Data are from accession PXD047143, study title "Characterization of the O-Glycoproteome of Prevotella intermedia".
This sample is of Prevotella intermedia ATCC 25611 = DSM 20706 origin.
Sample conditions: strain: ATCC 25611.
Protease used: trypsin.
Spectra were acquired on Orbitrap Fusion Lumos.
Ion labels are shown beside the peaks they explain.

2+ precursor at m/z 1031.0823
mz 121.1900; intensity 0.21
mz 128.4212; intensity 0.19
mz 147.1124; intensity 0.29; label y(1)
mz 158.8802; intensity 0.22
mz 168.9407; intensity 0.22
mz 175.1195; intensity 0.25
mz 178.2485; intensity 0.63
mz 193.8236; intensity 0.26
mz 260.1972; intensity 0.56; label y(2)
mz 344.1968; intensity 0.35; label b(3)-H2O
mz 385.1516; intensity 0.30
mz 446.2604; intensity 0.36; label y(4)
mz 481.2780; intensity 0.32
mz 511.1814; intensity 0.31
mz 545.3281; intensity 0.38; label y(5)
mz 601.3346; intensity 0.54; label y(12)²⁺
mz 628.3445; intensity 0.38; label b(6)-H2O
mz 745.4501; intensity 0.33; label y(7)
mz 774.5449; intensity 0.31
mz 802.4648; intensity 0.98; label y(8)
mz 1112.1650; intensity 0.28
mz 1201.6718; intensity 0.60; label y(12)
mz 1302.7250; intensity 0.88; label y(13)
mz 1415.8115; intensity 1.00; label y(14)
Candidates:
1) FTIGNILTSAQLGTVVADIK [low, 45%]
2) FTIGNILTSAQLGTVVADLK [low, 45%]
The I/L forms fit the peaks equally well.